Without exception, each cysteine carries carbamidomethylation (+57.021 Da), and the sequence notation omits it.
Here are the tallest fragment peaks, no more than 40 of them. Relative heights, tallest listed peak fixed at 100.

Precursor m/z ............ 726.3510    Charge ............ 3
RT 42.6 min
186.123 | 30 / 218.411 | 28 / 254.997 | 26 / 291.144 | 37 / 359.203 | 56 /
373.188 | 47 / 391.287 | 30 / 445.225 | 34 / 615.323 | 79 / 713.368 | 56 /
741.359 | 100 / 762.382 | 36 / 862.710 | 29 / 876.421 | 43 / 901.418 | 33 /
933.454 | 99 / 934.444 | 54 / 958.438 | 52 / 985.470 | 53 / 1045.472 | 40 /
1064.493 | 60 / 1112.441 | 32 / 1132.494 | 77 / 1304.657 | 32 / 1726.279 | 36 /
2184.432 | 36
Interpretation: NSSRPGAAPFQMGNFGQAPSR (90%)
Modified residues: none
Chemical formula: C92H141N31O29S
Calculated mass: 2176.0232 Da
Precursor mass error: +3.6 ppm
Cleavages seen: 9 of 20
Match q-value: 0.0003
Protein: MIF4G domain-containing protein (ASPBRDRAFT_195873, A0A1L9UJ41)
Position in protein: 954-974
Order not shown by the fragments: N1-A8, P9-F10, G16-A18, S20-R21
Peak identities: 359.203 [y3], 615.323 [y6], 762.382 [y7], 876.421 [y8], 933.454 [y9], 1064.493 [y10], 741.359 [b8], 985.470 [b10], 958.438 [b19^2], 373.188 [y7-NH3^2], 291.144 [b6-H2O^2], 901.418 [b18-NH3^2], 713.368 [a8]

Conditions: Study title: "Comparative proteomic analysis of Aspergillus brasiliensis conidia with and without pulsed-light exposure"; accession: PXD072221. The sample analysed here came from Aspergillus brasiliensis CBS 101740. Sample details: strain: CBS 101740; material: conidia; treatment: untreated control; dose: 0 J/cm2. The protease used was trypsin. The mass spectrometer was Q Exactive HF.